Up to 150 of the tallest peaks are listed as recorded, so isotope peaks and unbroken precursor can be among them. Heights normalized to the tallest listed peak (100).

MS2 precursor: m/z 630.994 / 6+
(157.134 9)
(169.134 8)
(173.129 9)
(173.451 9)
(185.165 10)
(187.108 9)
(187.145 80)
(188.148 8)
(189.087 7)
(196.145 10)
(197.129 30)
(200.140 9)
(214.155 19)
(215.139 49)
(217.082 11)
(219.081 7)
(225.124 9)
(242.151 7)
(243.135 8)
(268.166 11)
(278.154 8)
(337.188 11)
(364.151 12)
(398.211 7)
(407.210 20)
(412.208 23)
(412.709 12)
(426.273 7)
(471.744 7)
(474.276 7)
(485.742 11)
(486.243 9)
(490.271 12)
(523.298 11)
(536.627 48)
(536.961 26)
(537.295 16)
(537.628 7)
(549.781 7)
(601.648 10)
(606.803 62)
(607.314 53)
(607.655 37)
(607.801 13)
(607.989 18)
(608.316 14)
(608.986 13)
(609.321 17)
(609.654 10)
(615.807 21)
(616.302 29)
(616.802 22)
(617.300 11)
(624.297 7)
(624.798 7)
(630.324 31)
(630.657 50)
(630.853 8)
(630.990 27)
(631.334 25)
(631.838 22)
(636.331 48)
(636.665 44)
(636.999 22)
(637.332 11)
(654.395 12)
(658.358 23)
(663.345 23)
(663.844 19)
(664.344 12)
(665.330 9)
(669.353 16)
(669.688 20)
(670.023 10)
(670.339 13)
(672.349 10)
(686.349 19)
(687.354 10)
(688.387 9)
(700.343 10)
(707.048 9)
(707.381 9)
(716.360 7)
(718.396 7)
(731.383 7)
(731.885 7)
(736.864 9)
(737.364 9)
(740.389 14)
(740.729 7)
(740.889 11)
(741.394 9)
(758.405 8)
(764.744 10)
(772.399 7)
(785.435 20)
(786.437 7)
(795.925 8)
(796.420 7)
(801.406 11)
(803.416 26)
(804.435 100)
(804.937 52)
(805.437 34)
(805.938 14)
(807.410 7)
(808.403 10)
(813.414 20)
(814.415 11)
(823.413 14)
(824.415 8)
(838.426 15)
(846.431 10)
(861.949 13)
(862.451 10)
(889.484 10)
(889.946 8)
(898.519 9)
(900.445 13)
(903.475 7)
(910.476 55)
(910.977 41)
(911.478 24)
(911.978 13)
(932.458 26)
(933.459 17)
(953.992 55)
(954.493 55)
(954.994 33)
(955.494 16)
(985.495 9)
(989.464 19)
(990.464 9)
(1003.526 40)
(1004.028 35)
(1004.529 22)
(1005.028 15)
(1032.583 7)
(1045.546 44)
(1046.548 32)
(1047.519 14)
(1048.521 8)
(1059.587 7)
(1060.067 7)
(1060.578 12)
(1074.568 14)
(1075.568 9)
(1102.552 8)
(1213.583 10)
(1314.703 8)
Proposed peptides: {"QLGMTRPAFGGNLM(ox)ATIVSPDHRPQMATVRPGVMK": 0.90}
Chemical formula: C162H270N50O46S4
Cleavages seen: 12 of 34
Protein match: Electron transfer flavoprotein FAD-binding domain protein (etfA, D5RDU7)
Protein positions: 191-225
Taxon: Fusobacterium nucleatum
Explained peaks:
| m/z | ion |
|---|---|
| 187.108 | int(VS) |
| 187.145 | int(TI-CO) |
| 188.148 | int(TI-CO) iso1 |
| 197.129 | int(TI-H2O) |
| 214.155 | a2 |
| 215.139 | int(TI) |
| 219.081 | int(M(ox)A) |
| 225.124 | b2-NH3 |
| 242.151 | b2 |
| 278.154 | y2 |
| 536.627 | y14+++ |
| 536.961 | y14+++ iso1 |
| 537.295 | y14+++ iso2 |
| 537.628 | y14+++ iso3 |
| 549.781 | b11-H2O++ |
| 606.803 | b12-H2O++ |
| 607.314 | y16+++ |
| 609.654 | y34^6 |
| 615.807 | b12++ |
| 630.990 | precursor^6 |
| 636.331 | y17+++ |
| 636.665 | y17+++ iso1 |
| 636.999 | y17+++ iso2 |
| 637.332 | y17+++ iso3 |
| 663.345 | b13-H2O++ |
| 663.844 | b13-H2O++ iso1 |
| 664.344 | b13-H2O++ iso2 |
| 669.353 | y18+++ |
| 669.688 | y18+++ iso1 |
| 670.023 | y18+++ iso2 |
| 670.339 | b6-NH3 |
| 672.349 | b13++ |
| 707.048 | y19+++ |
| 707.381 | y19+++ iso1 |
| 736.864 | b14-H2O++ |
| 737.364 | b14-H2O++ iso1 |
| 795.925 | y14-NH3++ |
| 796.420 | y14-NH3++ iso1 |
| 804.435 | y14++ |
| 804.937 | y14++ iso1 |
| 805.437 | y14++ iso2 |
| 805.938 | y14++ iso3 |
| 813.414 | y22+++ |
| 838.426 | b8-NH3 |
| 861.949 | y15++ |
| 862.451 | y15++ iso1 |
| 910.476 | y16++ |
| 910.977 | y16++ iso1 |
| 911.478 | y16++ iso2 |
| 911.978 | y16++ iso3 |
| 953.992 | y17++ |
| 954.493 | y17++ iso1 |
| 954.994 | y17++ iso2 |
| 955.494 | y17++ iso3 |
| 985.495 | b9-NH3 |
| 1003.526 | y18++ |
| 1004.028 | y18++ iso1 |
| 1004.529 | y18++ iso2 |
| 1005.028 | y18++ iso3 |
| 1060.067 | y19++ |
| 1060.578 | y19++ iso1 |
| 1213.583 | b12-NH3 |
| 1314.703 | y12 |
Likely interfering peptide: RPMIGMHFFNPAPVM(ox)K, 3+, precursor 630.32. Ions: y4 490.271, y6 658.358, b6 686.349, y7 772.399, b7 823.413

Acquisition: Source species: Fusobacterium nucleatum subsp. nucleatum ATCC 23726. Sample details: strain: ATCC 23726; material: cells; genome: NZ_CP028109.1. Protease: trypsin. For these measurements the instrument was Orbitrap Fusion and fragmentation was done by HCD.